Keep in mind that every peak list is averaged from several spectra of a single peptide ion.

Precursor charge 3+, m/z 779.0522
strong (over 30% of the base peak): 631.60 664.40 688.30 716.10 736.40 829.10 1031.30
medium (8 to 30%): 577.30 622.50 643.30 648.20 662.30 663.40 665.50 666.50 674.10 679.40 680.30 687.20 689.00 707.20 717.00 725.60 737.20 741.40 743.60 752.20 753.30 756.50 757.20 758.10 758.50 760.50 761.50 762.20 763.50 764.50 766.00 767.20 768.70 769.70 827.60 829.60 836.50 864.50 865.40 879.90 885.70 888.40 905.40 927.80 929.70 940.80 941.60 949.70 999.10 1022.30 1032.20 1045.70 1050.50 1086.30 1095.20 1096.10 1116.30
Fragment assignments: 577.30 is y5, 664.40 is y6 +S, 864.50 is y8 +SI, 1050.50 is y10 +GE, 716.10 is y13^2+ +HQD, 829.10 is y15^2+ +LI, 885.70 is y16^2+ +L, 949.70 is y17^2+ +Q, 1031.30 is y18^2+ +Y, 679.40 is b5, 905.40 is b7 +LI, 643.30 is b10^2+ +HQD, 736.40 is b12^2+ +GE, 836.50 is b14^2+ +SI, 879.90 is b15^2+ +S, 1045.70 is b18^2+ +SML, 1095.20 is b19^2+ +V, 665.50 is y6 M+1, 865.40 is y8 M+1
Match: NC[Carbamidomethyl]YQLLIHQDGESISSMLVK, probability 0.99
PTMs: carbamidomethylation on C2
Explained intensity: 42%

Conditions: Species of origin: Rattus norvegicus. How were the ions fragmented? By CID. Fragments were measured at unit resolution, so match them within 0.5 m/z.